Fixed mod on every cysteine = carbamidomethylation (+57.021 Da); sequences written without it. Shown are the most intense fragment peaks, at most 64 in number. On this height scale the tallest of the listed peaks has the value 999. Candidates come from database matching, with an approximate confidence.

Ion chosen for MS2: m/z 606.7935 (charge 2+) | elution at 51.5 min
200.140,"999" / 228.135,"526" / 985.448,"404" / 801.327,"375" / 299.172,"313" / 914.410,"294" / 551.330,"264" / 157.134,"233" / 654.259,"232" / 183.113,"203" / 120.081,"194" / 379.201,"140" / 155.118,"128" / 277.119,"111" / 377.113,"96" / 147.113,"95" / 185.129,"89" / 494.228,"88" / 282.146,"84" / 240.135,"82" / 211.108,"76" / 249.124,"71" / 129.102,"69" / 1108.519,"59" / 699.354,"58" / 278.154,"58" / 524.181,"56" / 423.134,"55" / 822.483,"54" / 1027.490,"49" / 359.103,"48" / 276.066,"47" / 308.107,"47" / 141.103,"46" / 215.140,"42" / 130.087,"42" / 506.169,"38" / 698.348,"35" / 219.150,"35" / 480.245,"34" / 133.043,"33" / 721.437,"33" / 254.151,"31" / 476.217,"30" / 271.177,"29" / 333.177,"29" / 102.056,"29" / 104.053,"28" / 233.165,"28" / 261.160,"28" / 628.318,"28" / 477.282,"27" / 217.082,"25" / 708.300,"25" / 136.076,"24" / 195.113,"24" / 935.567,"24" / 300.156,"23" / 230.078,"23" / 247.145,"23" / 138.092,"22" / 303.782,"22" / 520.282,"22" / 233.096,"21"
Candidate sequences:
- NLALFCDTMK [99%]
Modifications: only the fixed ones; Share of listed intensity explained: 74%; Protein match: Failed axon connections homolog (LOC116292858, A0A6P8HM51)
Matched peaks:
| m/z | ion |
|---|---|
| 104.05 | imm M |
| 120.08 | imm F |
| 129.10 | y1-H2O |
| 130.09 | y1-NH3 |
| 133.04 | imm C(cam) |
| 147.11 | y1 |
| 157.13 | internal-LA-CO |
| 185.13 | internal-LA |
| 200.14 | a2 |
| 211.11 | b2-NH3 |
| 217.08 | internal-DT |
| 228.14 | b2 |
| 233.10 | internal-TM |
| 233.17 | internal-LF-CO |
| 261.16 | internal-LF |
| 271.18 | a3 |
| 276.07 | internal-CD |
| 278.15 | y2 |
| 282.15 | b3-NH3 |
| 299.17 | b3 |
| 308.11 | internal-FC |
| 359.10 | internal-CDT-H2O |
| 377.11 | internal-CDT |
| 379.20 | y3 |
| 423.13 | internal-FCD |
| 476.22 | y4-H2O |
| 494.23 | y4 |
| 524.18 | internal-FCDT |
| 654.26 | y5 |
| 801.33 | y6 |
| 914.41 | y7 |
| 985.45 | y8 |

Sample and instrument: The sample was obtained from Actinia fragacea. Sample conditions: extract: SDT buffer protein extract, trypsin digest. Proteolytic enzyme: trypsin. MS instrument: Q Exactive HF | fragmentation: HCD.